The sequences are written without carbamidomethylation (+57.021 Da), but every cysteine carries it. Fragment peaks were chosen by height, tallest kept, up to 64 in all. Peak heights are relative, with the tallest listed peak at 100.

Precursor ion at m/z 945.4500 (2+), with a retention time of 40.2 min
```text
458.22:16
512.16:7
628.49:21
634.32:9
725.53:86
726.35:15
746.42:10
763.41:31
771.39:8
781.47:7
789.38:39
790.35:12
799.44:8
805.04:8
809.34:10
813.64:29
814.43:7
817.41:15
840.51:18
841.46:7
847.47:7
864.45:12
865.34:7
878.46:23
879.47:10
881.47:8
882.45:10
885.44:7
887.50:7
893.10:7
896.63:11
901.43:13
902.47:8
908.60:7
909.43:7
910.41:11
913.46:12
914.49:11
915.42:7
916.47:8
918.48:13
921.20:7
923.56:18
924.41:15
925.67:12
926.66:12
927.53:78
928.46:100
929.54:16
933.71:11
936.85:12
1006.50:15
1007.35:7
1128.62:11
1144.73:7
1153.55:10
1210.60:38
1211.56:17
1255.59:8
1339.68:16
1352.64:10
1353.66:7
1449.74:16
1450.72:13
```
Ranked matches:
#1 GGGTPAPPPPPFAPAAN[Deamidated]GCR (0.70)
Neutral mass: 1888.885 Da
Annotated peaks: y12++ = 628.49, y14++ = 725.53, y7 = 746.42, y8-H2O = 799.44, y16++ = 809.34, y8 = 817.41, b11-H2O = 908.60, b11-NH3 = 909.43, b11 = 926.66, b13 = 1144.73, y12 = 1255.59, y13 = 1352.64, y13 M+1 = 1353.66, y14 = 1449.74, y14 M+1 = 1450.72

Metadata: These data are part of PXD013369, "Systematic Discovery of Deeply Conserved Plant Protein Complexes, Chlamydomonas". The sample material stems from Chlamydomonas reinhardtii. Sample conditions: run type: fraction series; material: whole cells; fraction: 50. Proteins were subjected to digestion with trypsin. Acquired with CID fragmentation. Fragment m/z values are accurate only to about 0.5.